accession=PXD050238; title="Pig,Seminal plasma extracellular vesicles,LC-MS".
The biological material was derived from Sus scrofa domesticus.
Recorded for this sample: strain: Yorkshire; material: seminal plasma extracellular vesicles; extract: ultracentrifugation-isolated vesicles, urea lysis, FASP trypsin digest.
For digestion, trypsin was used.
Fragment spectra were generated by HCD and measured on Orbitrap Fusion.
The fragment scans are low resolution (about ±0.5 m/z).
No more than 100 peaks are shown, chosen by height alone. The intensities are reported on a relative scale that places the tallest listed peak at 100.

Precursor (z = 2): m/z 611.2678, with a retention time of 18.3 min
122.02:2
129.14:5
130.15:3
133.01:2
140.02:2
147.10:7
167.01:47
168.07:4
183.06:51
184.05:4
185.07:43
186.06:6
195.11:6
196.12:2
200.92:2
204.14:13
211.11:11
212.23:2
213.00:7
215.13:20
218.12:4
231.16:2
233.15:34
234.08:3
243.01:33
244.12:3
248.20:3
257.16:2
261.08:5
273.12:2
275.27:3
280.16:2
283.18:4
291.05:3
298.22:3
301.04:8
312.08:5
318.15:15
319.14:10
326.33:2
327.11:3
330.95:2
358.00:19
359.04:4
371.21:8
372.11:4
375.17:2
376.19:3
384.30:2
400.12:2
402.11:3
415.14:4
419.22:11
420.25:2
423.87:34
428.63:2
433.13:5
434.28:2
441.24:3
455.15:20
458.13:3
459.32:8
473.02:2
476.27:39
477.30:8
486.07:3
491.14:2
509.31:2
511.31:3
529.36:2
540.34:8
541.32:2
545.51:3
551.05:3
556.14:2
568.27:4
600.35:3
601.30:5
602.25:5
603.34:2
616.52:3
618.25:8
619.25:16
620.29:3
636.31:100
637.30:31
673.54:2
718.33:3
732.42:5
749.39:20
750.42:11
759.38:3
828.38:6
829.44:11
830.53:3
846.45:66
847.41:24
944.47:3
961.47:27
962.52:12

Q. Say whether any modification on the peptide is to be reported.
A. Yes, list carbamidomethylation on C6.

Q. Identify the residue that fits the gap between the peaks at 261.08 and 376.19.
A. The two peaks differ by 115.11; this matches aspartate (D), residue mass 115.03.

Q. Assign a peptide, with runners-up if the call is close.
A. EMDPIC[Carbamidomethyl]GTNGK
Posterior probability: 99%

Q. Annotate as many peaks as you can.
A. 147.10 (y1), 204.14 (y2), 318.15 (y3), 419.22 (y4), 476.27 (y5), 636.31 (y6), 749.39 (y7), 846.45 (y8), 423.87 (y8(2+)), 961.47 (y9), 261.08 (b2), 376.19 (b3), 129.14 (y1-18), 459.32 (y5-17), 618.25 (y6-18), 619.25 (y6-17), 732.42 (y7-17), 828.38 (y8-18), 829.44 (y8-17), 944.47 (y9-17), 243.01 (b2-18), 358.00 (b3-18), 455.15 (b4-18), 568.27 (b5-18), 233.15 (a2), 718.33 (a6), 359.04 (b3-18 13C), 420.25 (y4 13C), 477.30 (y5 13C), 620.29 (y6-17 13C), 637.30 (y6 13C), 750.42 (y7 13C), 830.53 (y8-17 13C), 847.41 (y8 13C), 962.52 (y9 13C)

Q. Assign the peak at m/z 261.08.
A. Ion: b2. m/z: 261.08. Corresponds to the first 2 residues (EM), charge 1+.

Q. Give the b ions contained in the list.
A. b2 and b3.

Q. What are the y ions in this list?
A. y1, y2, y3, y4, y5, y6, y7, y8 and y9.

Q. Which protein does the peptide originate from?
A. Sperm-associated acrosin inhibitor (P26461), residues 51 to 61; number of other genes with the same peptide: 23.